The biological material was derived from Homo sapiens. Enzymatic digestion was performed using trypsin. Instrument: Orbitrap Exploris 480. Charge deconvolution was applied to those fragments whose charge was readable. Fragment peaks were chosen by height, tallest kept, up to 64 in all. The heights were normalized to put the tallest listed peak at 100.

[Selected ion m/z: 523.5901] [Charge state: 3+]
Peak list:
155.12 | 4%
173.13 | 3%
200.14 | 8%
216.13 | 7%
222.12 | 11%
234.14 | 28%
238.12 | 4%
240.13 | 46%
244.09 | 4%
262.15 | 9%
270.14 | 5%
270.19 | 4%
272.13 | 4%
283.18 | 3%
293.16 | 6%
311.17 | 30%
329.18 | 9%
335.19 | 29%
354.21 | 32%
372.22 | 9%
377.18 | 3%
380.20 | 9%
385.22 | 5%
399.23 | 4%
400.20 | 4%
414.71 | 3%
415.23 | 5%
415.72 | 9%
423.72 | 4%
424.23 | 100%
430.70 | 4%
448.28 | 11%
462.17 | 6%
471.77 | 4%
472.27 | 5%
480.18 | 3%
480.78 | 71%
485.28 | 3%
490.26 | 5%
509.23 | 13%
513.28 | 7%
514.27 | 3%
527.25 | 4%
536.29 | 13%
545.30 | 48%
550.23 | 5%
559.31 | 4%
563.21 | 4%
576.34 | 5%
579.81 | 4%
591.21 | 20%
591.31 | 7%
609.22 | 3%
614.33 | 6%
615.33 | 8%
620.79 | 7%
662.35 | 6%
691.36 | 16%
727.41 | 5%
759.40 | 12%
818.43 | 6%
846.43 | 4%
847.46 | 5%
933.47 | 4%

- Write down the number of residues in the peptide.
  13 residues long.

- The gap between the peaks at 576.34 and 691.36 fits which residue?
  The gap is 115.02, which matches aspartate (D), residue mass 115.03.

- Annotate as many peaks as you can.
  m/z 234.14: y2 +SK
m/z 335.19: y3 +T
m/z 448.28: y4 +I
m/z 576.34: y5 +Q
m/z 691.36: y6 +D
m/z 847.46: y7 +R
m/z 424.23: y7++
m/z 480.78: y8++ +I
m/z 545.30: y9++ +E
m/z 620.79: y10++ +C[Trioxidation]
m/z 329.18: b3 +EKA
m/z 480.18: b4 +C[Trioxidation]
m/z 609.22: b5 +E
m/z 216.13: y2-H2O
m/z 559.31: y5-NH3
m/z 415.23: y7-H2O++
m/z 415.72: y7-NH3++
m/z 471.77: y8-H2O++
m/z 472.27: y8-NH3++
m/z 536.29: y9-H2O++
m/z 240.13: b2-H2O
m/z 311.17: b3-H2O
m/z 462.17: b4-H2O
m/z 591.21: b5-H2O
m/z 430.70: b7-H2O++
m/z 200.14: int. KA
m/z 244.09: int. DQ
m/z 270.19: int. IR
m/z 272.13: int. RD
m/z 385.22: int. IRD
m/z 399.23: int. EIR
m/z 400.20: int. RDQ
m/z 513.28: int. IRDQ
m/z 550.23: int. C[Trioxidation]EIR

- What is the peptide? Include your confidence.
  1. EKAC[Trioxidation]EIRDQITSK (90%)

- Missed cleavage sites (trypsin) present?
  2 missed: after K2 and R7.

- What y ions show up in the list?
  y2, y3, y4, y5, y6, y7, y8, y9 and y10.

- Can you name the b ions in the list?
  b3, b4 and b5.

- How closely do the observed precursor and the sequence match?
  By calculation the m/z is 523.5910, which means an error of -1.7 ppm.